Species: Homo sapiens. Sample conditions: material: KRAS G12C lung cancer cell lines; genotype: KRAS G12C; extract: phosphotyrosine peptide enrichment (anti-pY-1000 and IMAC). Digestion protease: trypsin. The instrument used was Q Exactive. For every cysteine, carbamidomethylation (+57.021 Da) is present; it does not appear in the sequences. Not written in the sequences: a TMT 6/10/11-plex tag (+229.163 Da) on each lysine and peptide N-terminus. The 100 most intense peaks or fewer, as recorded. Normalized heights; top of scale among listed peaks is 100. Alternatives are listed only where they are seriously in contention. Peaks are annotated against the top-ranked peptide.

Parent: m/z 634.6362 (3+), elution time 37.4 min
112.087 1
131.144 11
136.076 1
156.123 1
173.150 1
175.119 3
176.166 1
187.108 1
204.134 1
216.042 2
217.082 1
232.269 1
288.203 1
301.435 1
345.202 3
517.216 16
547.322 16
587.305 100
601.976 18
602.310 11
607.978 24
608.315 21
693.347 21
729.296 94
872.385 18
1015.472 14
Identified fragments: 587.305 (b5^2) | 729.296 (y5) | 693.347 (b7^2) | 601.976 (precursor-H3PO4^3) | 517.216 (y3) | 602.310 (precursor-H3PO4^3 iso1) | 131.144 (reporter) | 175.119 (y1) | 345.202 (b1) | 216.042 (Y(ph) immonium) | 112.087 (R-NH3 immonium) | 136.076 (Y immonium)
Plausible peptides:
1. DIY(ph)KDPDY(ph)VR (confidence 90%)
PTMs: phosphorylation on Y3 and phosphorylation on Y8
Theoretical neutral mass: 1900.8779 Da
Error: +4.7 ppm
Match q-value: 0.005
Observed mass: 1900.887 Da